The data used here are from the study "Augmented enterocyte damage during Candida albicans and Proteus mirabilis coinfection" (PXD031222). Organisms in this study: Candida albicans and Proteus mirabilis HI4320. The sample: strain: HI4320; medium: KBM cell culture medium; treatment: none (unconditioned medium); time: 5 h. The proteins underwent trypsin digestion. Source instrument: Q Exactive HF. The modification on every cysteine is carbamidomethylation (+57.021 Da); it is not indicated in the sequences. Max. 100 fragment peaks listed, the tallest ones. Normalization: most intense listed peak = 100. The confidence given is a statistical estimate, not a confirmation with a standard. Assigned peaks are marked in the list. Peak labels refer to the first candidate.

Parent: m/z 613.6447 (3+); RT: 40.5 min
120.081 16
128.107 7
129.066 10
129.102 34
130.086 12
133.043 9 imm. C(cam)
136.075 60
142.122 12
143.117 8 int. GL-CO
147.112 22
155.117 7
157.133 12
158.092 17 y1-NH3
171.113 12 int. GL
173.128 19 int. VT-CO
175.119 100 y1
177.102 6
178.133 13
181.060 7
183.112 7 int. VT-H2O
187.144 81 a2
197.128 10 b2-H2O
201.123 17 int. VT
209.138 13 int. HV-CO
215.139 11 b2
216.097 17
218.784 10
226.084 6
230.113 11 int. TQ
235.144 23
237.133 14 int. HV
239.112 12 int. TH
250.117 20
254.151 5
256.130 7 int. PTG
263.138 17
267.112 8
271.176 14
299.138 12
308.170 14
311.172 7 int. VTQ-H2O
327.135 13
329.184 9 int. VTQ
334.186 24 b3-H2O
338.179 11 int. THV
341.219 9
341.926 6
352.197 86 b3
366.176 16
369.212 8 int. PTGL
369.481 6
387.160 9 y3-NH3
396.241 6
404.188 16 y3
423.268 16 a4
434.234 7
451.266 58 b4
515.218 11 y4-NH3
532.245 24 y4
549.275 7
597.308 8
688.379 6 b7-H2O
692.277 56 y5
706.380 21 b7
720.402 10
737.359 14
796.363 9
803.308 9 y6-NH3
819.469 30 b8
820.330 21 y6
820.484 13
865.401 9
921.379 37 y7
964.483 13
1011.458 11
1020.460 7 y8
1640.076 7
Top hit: ITHVPTGLVTQCQNDR (99%)
Mods: only the fixed ones; Calculated monoisotopic mass: 1837.9105 Da; Error: +1.0 ppm; Share of listed intensity explained: 61%; Cleavages seen: 11 of 15; Source protein: Peptide chain release factor 2 (prfB, B4F0M7); Residues: 263-278; Taxon: Proteus mirabilis; Order not fixed by the main ion series: I1-T2, P5-G7, N14-D15